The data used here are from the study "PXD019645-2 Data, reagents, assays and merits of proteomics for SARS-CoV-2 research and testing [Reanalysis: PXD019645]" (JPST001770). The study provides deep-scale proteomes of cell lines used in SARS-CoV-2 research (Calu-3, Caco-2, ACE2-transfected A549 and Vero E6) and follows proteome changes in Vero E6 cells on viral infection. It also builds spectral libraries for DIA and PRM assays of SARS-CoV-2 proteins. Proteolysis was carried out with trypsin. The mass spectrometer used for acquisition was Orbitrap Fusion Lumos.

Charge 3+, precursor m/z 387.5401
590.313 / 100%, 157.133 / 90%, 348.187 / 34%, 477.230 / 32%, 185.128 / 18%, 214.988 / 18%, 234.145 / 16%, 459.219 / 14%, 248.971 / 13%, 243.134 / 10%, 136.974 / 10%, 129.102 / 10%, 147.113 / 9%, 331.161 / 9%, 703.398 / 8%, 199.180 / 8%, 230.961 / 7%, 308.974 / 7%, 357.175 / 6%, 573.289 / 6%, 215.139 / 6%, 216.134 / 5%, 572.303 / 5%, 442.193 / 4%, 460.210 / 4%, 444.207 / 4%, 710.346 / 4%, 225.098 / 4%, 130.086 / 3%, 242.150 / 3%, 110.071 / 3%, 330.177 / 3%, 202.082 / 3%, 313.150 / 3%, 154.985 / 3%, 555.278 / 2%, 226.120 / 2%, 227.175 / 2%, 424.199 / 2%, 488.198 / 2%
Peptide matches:
1. LLSHFQSSNK 95%
Calculated monoisotopic mass: 1159.5986 Da | Intensity explained: 17% | Cleavages seen: 4 of 9 | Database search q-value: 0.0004 | Neutral mass: 1159.598 Da | Stretches of unproven order: S3-H4, F5-S7, S8-N9
Fragment matches: {"immonium H": 110.071, "y1-H2O": 129.102, "y1-NH3": 130.086, "y1": 147.113, "a2": 199.180, "b2": 227.175, "y3-H2O": 330.177, "y3-NH3": 331.161, "y3": 348.187, "y6": 710.346}